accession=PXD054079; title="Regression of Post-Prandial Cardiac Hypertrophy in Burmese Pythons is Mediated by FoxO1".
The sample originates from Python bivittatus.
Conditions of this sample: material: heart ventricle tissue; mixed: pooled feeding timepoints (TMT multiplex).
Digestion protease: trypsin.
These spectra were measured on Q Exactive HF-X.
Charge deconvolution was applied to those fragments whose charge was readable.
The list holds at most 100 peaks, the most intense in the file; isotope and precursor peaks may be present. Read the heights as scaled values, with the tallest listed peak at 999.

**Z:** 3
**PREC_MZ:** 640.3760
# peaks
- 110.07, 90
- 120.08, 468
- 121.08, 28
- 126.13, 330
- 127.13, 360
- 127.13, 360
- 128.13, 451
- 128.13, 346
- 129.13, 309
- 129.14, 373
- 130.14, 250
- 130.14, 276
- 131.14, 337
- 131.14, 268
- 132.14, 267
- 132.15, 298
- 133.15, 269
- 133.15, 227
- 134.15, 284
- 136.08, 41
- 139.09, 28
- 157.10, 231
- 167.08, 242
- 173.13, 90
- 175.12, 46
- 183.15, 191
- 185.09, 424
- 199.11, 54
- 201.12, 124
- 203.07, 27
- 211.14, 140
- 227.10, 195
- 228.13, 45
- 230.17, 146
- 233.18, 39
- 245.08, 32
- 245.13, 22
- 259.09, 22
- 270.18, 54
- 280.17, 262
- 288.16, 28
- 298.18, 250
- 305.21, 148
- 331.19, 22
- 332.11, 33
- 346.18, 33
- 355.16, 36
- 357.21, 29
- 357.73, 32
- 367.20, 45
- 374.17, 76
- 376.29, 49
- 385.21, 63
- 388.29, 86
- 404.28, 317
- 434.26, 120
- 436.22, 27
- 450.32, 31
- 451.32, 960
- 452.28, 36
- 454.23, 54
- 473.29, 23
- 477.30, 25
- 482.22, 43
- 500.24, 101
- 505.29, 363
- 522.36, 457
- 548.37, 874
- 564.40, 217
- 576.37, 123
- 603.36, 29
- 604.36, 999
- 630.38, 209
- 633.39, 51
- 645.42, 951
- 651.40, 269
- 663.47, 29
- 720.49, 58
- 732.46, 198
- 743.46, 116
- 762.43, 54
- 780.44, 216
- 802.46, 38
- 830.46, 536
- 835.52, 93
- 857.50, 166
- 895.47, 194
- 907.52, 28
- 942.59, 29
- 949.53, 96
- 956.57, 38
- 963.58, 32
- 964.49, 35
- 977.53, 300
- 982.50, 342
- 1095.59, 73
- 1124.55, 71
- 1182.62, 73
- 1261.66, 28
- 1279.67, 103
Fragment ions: 120.08 imm(F); 121.08 imm(F) iso1; 126.13 reporter ion; 127.13 reporter ion; 127.13 reporter ion; 128.13 reporter ion; 128.13 reporter ion; 129.13 reporter ion; 129.14 reporter ion; 130.14 reporter ion; 130.14 reporter ion; 131.14 reporter ion; 131.14 reporter ion; 132.14 reporter ion; 132.15 reporter ion; 133.15 reporter ion; 133.15 reporter ion; 134.15 reporter ion; 157.10 int. SP-CO; 167.08 int. SP-H2O; 173.13 int. LS-CO; 183.15 int. PL-CO; 185.09 int. SP; 199.11 int. PE-CO; 201.12 int. LS; 211.14 int. PL; 227.10 int. PE; 245.13 int. FP; 280.17 int. PLS-H2O; 298.18 int. PLS; 305.21 tag ion; 357.73 y4-H2O++; 374.17 int. PEF; 434.26 b1+; 451.32 y1+; 477.30 a2+; 505.29 b2+; 548.37 y2+; 576.37 a3+; 604.36 b3+; 645.42 y3+; 732.46 y4+; 802.46 a5+; 830.46 b5+; 942.59 y6+; 949.53 a6+; 977.53 b6+
Putative peptide: (tmtpro)-EAVPEFPLSPPK(tmtpro) (99%)
Modifications: a TMTpro tag on the N-terminus and a TMTpro tag on K12
Elemental formula: C78[13C]14H145N15[15N]4O24
Error: +0.0 ppm
Cleavages seen: 9 of 11
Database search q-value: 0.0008
Precursor neutral mass: 1918.106 Da
Residues whose order the peaks leave open: P4-E5, P7-L8